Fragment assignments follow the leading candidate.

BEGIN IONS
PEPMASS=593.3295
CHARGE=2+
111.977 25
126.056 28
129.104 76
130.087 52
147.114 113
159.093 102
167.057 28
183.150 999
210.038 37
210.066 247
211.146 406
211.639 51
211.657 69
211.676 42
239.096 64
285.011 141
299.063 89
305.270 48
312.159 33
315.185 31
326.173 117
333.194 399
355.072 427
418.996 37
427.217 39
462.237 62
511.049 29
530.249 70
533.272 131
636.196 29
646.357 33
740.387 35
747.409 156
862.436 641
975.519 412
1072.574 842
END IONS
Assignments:
* 147.114 = y1
* 333.194 = y2
* 462.237 = y3
* 533.272 = y4
* 646.357 = y5
* 747.409 = y6
* 862.436 = y7
* 975.519 = y8
* 1072.574 = y9
* 211.146 = b2
* 129.104 = y1-H2O
* 130.087 = y1-NH3
* 315.185 = y2-H2O
* 183.150 = a2
* 326.173 = internal PID
* 159.093 = imm(W)
Call: LPIDTIAEWK (0.99)
PTMs: none | Chemical formula: C56H88N12O16 | Calculated mass: 1184.6441 Da | Explained intensity: 74% | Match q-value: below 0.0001 | From protein: Putative NAD(P)H nitroreductase YdgI (ydgI, P96707) | Species: Bacillus subtilis | Observed mass: 1184.644 Da

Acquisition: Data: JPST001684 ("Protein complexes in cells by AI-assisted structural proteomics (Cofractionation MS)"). Biological source: Bacillus subtilis subsp. subtilis str. 168. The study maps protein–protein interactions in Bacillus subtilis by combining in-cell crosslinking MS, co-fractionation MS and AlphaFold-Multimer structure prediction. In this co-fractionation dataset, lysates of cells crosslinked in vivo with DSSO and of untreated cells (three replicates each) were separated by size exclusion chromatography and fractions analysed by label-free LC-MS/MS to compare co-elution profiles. Sample conditions: strain: 168. Digestion enzyme: trypsin. The instrument was Q Exactive.